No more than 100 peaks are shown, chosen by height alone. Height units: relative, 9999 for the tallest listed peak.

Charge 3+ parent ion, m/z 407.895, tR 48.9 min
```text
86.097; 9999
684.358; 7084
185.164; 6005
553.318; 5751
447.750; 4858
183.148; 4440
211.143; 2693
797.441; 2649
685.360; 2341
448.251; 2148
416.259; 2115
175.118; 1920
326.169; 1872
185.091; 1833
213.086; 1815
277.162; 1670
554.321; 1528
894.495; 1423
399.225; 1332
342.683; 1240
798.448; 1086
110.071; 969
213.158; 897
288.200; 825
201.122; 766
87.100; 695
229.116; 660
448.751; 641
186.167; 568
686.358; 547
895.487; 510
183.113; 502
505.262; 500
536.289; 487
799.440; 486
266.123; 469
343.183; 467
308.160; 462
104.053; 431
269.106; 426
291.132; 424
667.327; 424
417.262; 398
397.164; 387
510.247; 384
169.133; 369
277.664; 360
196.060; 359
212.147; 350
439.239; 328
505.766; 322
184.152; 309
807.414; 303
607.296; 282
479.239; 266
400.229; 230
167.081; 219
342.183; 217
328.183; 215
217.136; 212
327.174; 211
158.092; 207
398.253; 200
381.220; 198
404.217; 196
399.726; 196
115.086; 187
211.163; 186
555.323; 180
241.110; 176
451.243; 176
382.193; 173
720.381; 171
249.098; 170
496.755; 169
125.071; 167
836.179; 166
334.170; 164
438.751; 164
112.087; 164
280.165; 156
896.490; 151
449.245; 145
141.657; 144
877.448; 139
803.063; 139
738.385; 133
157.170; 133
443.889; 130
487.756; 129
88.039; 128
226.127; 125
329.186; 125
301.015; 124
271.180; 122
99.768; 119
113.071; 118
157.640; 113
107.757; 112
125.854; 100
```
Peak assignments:
y1 175.118
y2 288.200
y3 416.259
y4 553.318
y4++ 277.162
y5 684.358
y5++ 342.683
y6 797.441
y6++ 399.225
y7 894.495
y7++ 447.750
y8++ 505.262
b2 213.158
b3 328.183
y1-NH3 158.092
y4-NH3 536.289
y5-NH3 667.327
y5-NH3++ 334.170
y7-NH3++ 439.239
y8-NH3++ 496.755
a2 185.164
internal PL-CO 183.148
internal DP-CO 185.091
internal LD-CO 201.122
internal PL 211.143
internal DP 213.086
internal LD 229.116
internal MH-CO 241.110
internal HQ 266.123
internal MH 269.106
internal LDP 326.169
internal PLM 342.183
internal MHQ 397.164
internal PLMH 479.239
internal LMHQ 510.247
internal PLMHQ 607.296
internal PLMHQL 720.381
immonium L/I 86.097
immonium D 88.039
immonium M 104.053
immonium H 110.071
immonium R-NH3 112.087
immonium L/I 13C 87.100
internal PL-CO 13C 184.152
a2 13C 186.167
internal PL 13C 212.147
y4++ 13C 277.664
internal LDP 13C 327.174
y5++ 13C 343.183
y6++ 13C 399.726
y3 13C 417.262
y7++ 13C 448.251
y7++ 13C2 448.751
y8++ 13C 505.766
y4 13C 554.321
y4 13C2 555.323
y5 13C 685.360
y5 13C2 686.358
y6 13C 798.448
Call: VLDPLMHQLR
Estimated confidence: high, 99%
Modified residues: none
Elemental formula: C54H92N16O14S
Cleavages seen: 8 of 9
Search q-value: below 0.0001
Taxon: Nitrospira moscoviensis
Precursor neutral mass: 1220.663 Da

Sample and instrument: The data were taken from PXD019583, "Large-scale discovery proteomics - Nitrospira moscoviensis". The sample comes from Nitrospira moscoviensis. Sample conditions: run type: fraction series; strain: M-1; genome: NZ_CP011801.1; material: cells; medium: NOB mineral salts medium with nitrite; setting: membrane bioreactor, steady state; extract: soluble protein fraction, high pH reversed-phase fractionated; fraction: high pH fraction 6. Proteolytic enzyme: trypsin. Spectrometer: Q Exactive.